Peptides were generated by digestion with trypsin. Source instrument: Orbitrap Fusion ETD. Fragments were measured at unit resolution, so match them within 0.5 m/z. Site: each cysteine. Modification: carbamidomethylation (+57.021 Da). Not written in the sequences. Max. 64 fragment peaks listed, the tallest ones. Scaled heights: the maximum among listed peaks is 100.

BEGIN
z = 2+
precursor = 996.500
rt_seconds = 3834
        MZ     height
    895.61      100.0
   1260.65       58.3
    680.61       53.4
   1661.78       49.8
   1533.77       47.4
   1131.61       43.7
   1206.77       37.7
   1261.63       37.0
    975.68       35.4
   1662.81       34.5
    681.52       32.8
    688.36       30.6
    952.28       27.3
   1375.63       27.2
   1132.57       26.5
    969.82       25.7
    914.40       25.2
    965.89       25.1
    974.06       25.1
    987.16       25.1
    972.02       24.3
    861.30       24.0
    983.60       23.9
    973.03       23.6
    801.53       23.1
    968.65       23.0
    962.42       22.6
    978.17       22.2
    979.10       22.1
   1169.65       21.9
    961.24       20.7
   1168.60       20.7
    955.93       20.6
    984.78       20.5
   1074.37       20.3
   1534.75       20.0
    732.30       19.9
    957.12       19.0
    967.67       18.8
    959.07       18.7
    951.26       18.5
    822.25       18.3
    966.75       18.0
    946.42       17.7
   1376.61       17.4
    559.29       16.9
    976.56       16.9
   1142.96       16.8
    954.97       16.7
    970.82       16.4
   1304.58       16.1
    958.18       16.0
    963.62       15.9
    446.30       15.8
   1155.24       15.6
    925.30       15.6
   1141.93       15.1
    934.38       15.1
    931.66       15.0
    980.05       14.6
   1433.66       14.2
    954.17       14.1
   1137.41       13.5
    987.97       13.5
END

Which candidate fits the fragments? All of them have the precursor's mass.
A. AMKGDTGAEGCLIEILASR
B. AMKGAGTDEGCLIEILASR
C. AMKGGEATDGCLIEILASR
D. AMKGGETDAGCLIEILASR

Which one? B, AMKGAGTDEGCLIEILASR.

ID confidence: 99%
Peak labels:
* 446.30 = y4
* 559.29 = y5
* 688.36 = y6
* 732.30 = b8
* 801.53 = y7
* 861.30 = b9
* 895.61 = y17++
* 914.40 = y8
* 961.24 = y18++
* 1131.61 = y10
* 1132.57 = y10 iso1
* 1260.65 = y11
* 1261.63 = y11 iso1
* 1304.58 = b13
* 1375.63 = y12
* 1376.61 = y12 iso1
* 1433.66 = b14
* 1533.77 = y14
* 1534.75 = y14 iso1
* 1661.78 = y16
* 1662.81 = y16 iso1